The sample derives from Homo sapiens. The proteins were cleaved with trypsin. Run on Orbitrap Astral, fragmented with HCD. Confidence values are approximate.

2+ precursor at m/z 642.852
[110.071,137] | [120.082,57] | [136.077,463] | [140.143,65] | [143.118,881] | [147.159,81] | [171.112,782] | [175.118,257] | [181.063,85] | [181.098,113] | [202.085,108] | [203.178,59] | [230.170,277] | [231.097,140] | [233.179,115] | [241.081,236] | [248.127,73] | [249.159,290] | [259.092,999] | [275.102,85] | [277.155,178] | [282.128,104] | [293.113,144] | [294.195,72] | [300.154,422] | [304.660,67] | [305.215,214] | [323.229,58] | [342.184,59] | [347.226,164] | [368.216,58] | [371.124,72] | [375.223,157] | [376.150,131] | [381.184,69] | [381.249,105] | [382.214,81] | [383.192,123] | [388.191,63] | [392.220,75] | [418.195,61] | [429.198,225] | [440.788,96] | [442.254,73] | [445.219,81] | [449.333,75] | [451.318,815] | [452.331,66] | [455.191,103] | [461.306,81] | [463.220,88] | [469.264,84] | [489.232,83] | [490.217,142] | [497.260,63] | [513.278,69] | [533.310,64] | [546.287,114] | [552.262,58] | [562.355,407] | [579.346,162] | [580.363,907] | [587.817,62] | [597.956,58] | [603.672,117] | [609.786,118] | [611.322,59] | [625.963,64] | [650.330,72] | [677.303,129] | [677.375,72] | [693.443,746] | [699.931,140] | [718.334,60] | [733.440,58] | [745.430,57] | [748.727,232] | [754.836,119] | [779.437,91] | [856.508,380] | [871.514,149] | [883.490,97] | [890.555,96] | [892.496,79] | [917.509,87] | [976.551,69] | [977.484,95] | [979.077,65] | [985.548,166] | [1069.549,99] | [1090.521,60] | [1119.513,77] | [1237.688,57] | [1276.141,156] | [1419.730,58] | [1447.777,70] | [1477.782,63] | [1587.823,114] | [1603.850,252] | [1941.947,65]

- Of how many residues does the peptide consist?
  8 residues long.

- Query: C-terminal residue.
  It is lysine (K).

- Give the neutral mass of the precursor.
  The m/z less the proton mass (1.00728), all multiplied by 2, is 1283.689 Da.

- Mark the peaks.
    451.32 y1
  580.36 y2
  693.44 y3
  856.51 y4
  985.55 y5
  171.11 b2
  300.15 b3
  429.20 b4
  562.36 y2-H2O
  143.12 a2
  136.08 immonium Y
  305.22 intact tag

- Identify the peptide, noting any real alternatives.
  1. GLEEYLEK(tmtpro): 99%